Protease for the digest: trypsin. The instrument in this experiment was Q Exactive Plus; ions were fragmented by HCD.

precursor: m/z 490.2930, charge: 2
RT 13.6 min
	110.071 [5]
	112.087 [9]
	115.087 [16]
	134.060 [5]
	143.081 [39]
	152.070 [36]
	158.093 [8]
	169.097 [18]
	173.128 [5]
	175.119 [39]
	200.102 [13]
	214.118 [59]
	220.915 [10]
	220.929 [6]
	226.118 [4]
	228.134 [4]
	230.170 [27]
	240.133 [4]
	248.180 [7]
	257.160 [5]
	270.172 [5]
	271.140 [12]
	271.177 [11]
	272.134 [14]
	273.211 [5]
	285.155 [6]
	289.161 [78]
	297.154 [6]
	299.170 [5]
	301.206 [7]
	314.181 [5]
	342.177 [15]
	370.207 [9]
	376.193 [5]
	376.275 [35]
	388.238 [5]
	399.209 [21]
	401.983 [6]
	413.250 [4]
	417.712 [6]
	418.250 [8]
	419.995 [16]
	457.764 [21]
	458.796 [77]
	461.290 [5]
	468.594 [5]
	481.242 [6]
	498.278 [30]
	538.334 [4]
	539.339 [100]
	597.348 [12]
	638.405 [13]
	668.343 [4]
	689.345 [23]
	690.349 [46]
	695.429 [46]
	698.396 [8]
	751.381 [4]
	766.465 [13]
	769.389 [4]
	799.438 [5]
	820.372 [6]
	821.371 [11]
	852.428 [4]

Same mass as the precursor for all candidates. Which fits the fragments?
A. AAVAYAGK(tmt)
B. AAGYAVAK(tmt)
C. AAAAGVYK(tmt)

AAAAGVYK(tmt), option C.

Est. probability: 99%
Marked peaks:
- a2, 115.087
- b2, 143.081
- int. AAG, 200.102
- b3, 214.118
- int. AGV, 228.134
- tag ion, 230.170
- a4, 257.160
- int. AAAG, 271.140
- b4, 285.155
- int. AAGV, 299.170
- a5, 314.181
- b5, 342.177
- y1, 376.275
- y2, 539.339
- y3, 638.405
- y4, 695.429
- y5, 766.465